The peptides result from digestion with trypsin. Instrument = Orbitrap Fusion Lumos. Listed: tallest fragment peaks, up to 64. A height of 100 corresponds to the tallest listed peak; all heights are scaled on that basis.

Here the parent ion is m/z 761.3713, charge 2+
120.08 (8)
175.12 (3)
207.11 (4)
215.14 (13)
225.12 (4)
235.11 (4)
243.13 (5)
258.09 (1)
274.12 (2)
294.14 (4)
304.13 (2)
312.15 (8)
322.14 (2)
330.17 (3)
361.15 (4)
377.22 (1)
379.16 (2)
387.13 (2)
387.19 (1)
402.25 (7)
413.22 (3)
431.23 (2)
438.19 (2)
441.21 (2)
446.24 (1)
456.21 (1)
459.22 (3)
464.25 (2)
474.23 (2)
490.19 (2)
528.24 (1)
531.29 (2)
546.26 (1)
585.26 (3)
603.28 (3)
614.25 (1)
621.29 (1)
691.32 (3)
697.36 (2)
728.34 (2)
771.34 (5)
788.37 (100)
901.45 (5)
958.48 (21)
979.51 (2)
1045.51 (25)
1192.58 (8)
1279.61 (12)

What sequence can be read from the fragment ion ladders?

The precursor m/z of 761.3713 at charge 2+ translates to a neutral mass of 1520.728 Da.

y series read C-terminus first; origin at water plus a proton (19.018):
y1 175.12: +156.10 = R
y? 402.25: +227.13 = a gap (could be A + R, or L/I + N, or Q + V, in either order)
y? 531.29: +129.04 = E
y? 691.32: +160.03 = C(+57.02)
y? 788.37: +97.05 = P
y? 901.45: +113.08 = L/I
y? 958.48: +57.03 = G
y? 1045.51: +87.03 = S
y? 1192.58: +147.07 = F
y? 1279.61: +87.03 = S
Subtract the last y ion from the whole peptide (MH+): 242.13 = a gap (could be E + L/I, or K + N, in either order)

b ladder (N-terminus first), start = proton (1.007):
b2 243.13: +242.12 = a gap (could be E + L/I, or K + N, in either order)
b3 330.17: +87.04 = S
b? 621.29: +291.12 = a gap (could be Q + Y, in either order)

These steps get as far as <242.12>SFSGLPC(cam)E<227.13>R, leaving the gaps open. L is written for L/I.

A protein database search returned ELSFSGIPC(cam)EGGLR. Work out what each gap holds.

- EL: calculated 242.127, observed 242.12
- GGL: calculated 227.127, observed 227.13
Calculated mass 1520.729 Da; observed 1520.728 Da.

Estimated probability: 99%
Fragment assignments: 120.08 -> F immonium, 175.12 -> y1, 207.11 -> internal SF-CO, 215.14 -> a2, 225.12 -> b2-H2O, 235.11 -> internal SF, 243.13 -> b2, 258.09 -> internal PC(cam), 304.13 -> internal SFS-H2O, 312.15 -> b3-H2O, 322.14 -> internal SFS, 330.17 -> b3, 379.16 -> internal SFSG, 387.13 -> internal PC(cam)E, 402.25 -> y4, 459.22 -> b4-H2O, 531.29 -> y5, 546.26 -> b5-H2O, 603.28 -> b6-H2O, 621.29 -> b6, 691.32 -> y6, 771.34 -> y7-NH3, 788.37 -> y7, 901.45 -> y8, 958.48 -> y9, 1045.51 -> y10, 1192.58 -> y11, 1279.61 -> y12